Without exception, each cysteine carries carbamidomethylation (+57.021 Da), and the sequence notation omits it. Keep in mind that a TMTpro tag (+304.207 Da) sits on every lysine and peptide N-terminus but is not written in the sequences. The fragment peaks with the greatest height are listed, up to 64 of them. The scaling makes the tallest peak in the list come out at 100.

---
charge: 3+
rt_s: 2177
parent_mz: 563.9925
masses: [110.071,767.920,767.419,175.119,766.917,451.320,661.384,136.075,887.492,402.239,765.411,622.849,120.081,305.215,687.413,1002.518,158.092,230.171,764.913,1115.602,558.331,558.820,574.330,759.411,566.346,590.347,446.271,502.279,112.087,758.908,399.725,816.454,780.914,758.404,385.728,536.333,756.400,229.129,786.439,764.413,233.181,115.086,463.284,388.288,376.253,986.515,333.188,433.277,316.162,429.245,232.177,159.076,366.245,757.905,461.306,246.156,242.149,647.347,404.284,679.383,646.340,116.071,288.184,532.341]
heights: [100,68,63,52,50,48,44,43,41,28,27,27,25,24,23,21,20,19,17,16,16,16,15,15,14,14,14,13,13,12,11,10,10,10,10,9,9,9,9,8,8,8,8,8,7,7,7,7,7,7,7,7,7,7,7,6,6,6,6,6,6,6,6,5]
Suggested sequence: NRLDAELQLSAR
Match confidence: 99%
Alternative assignments: none found
Mods: only the fixed ones; Formula: C65[13C]7H125N21[15N]2O23; Mass error: +3.7 ppm; Explained intensity: 37%; Bonds covered: 10 of 11; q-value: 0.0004; Order not shown by the fragments: N1-R2
Matched peaks:
ion	m/z
R-NH3 immonium	112.087
y1-NH3	158.092
y1	175.119
y2-NH3	229.129
y2	246.156
b2^2	288.184
whole tag	305.215
y3-NH3	316.162
y3	333.188
y7-H2O^2	399.725
b4^2	402.239
y4-NH3	429.245
y4	446.271
b6^2	502.279
b2-NH3	558.331
b7^2	558.820
y5	574.330
b8^2	622.849
b9^2	679.383
y6	687.413
b4-NH3	786.439
y7	816.454
y8	887.492
b6-NH3	986.515
y9	1002.518
y10	1115.602

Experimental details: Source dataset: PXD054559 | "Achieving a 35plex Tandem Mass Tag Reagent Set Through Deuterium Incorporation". Sample species: Homo sapiens. Sample conditions: material: cells. Protease used: trypsin. Precursors were fragmented using HCD.